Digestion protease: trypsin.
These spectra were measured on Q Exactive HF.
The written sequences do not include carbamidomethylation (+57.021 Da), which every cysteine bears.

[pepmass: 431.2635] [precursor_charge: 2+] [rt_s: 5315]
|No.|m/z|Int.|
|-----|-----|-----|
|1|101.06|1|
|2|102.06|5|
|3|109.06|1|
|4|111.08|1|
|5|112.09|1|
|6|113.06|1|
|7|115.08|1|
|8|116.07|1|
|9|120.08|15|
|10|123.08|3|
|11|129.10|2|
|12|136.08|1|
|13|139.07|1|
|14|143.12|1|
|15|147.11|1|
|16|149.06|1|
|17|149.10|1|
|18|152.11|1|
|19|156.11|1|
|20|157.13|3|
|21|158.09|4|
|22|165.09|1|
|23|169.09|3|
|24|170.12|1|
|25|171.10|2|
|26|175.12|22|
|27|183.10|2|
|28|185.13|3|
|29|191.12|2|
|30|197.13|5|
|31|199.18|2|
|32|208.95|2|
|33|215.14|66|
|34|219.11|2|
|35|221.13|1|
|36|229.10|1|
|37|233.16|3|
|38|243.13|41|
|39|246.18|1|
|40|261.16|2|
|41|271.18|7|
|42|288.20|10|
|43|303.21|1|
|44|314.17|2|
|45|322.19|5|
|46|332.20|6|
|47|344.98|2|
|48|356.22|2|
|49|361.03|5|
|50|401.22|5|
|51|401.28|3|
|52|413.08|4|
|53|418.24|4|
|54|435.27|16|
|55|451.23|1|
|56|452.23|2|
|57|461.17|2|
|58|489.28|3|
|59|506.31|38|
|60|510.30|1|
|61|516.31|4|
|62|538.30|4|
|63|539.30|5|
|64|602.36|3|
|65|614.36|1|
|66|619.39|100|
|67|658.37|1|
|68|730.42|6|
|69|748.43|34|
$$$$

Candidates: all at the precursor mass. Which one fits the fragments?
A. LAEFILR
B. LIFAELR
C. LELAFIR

LELAFIR, labeled C.

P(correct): 99%
Marked peaks: 175.12 is y1, 288.20 is y2, 435.27 is y3, 506.31 is y4, 619.39 is y5, 748.43 is y6, 243.13 is b2, 356.22 is b3, 158.09 is y1-NH3, 271.18 is y2-NH3, 418.24 is y3-NH3, 489.28 is y4-NH3, 602.36 is y5-NH3, 730.42 is y6-H2O, 215.14 is a2, 157.13 is int(LA-CO), 185.13 is int(LA), 191.12 is int(AF-CO), 219.11 is int(AF), 233.16 is int(FI-CO), 261.16 is int(FI), 314.17 is int(ELA), 332.20 is int(LAF), 102.06 is imm. E, 112.09 is imm. R-NH3, 120.08 is imm. F